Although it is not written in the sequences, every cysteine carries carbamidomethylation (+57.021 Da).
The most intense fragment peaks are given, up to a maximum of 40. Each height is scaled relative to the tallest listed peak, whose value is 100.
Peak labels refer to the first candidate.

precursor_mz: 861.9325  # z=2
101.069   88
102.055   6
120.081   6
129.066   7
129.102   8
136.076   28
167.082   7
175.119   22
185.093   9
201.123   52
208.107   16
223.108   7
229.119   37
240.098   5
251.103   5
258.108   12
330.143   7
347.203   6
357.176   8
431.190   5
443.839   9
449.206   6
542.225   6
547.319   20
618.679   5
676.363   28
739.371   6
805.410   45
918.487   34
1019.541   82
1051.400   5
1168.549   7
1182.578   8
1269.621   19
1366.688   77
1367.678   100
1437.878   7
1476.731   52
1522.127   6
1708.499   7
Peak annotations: y1 = 175.12, y3 = 347.20, y5 = 547.32, y6 = 676.36, y7 = 805.41, y8 = 918.49, y9 = 1019.54, y11 = 1269.62, y12 = 1366.69, b2 = 229.12, b3 = 357.18, y13-H2O = 1476.73, y13-NH3++ = 739.37, a2 = 201.12, int PS-H2O = 167.08, int PS = 185.09, int SY-CO = 223.11, int EQ-H2O = 240.10, int SY = 251.10, int EQ = 258.11, int PSYT = 449.21, Imm-E = 102.06, Imm-Y = 136.08
First choice: VEQPSYTIEESIATR
Assignment confidence: 0.99
Monoisotopic mass: 1721.8472 Da
Precursor error: +1.9 ppm
Protein: Transketolase (tkt, A0A0B7GWP7)
Position in protein: 344-358

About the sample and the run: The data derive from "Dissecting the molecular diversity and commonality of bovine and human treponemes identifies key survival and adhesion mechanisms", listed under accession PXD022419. Proteolytic enzyme: trypsin. MS used: Q Exactive.